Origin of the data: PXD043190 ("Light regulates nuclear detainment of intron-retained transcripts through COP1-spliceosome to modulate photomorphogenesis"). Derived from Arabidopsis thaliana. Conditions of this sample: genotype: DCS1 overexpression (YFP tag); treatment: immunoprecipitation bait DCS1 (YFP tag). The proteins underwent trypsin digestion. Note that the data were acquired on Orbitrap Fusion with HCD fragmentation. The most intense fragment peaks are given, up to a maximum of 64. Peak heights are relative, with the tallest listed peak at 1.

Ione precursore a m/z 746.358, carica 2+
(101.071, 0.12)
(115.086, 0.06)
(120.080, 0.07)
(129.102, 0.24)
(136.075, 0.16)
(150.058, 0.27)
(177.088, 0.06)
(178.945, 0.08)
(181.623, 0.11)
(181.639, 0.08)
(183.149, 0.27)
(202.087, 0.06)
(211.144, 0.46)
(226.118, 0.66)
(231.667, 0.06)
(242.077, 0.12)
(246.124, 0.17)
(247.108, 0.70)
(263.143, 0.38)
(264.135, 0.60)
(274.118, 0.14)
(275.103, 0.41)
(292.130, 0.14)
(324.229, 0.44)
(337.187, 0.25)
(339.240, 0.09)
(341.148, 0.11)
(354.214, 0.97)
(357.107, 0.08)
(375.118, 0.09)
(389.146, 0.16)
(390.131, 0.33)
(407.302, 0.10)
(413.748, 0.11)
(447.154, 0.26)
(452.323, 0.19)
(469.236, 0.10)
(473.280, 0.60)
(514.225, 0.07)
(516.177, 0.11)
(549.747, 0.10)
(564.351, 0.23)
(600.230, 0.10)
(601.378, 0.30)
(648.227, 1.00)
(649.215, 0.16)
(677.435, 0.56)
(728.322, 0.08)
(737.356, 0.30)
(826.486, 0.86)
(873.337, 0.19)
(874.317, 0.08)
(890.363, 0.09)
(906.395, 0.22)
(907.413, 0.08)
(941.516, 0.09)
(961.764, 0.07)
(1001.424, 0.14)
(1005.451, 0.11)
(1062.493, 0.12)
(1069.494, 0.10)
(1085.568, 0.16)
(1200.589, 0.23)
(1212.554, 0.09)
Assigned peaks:
a1: 101.07
immonium Y: 136.08
y1: 150.06
internal PL-CO: 183.15
internal PL: 211.14
internal PQ: 226.12
y2: 263.14
a2: 264.14
b2-H2O: 274.12
b2-NH3: 275.10
b2: 292.13
internal PLL: 324.23
internal KPL: 339.24
internal DPQ: 341.15
internal PQK: 354.21
internal DGSD: 375.12
b3-H2O: 389.15
b3-NH3: 390.13
y7²⁺: 413.75
b4-NH3: 447.15
internal KPLL: 452.32
y4: 473.28
b10-H2O²⁺: 549.75
internal PQKPL: 564.35
y5: 601.38
b6-H2O: 648.23
b6-NH3: 649.22
internal PQKPLL: 677.44
parent-H2O²⁺: 737.36
y7: 826.49
b8-H2O: 873.34
b8-NH3: 874.32
y8: 941.52
y10: 1085.57
y11: 1200.59
b11-NH3: 1212.55
Likeliest peptide: QYDGSDPQKPLLM (99%)
PTMs: none
Chemical formula: C65H102N16O22S
Precursor neutral mass: 1490.701 Da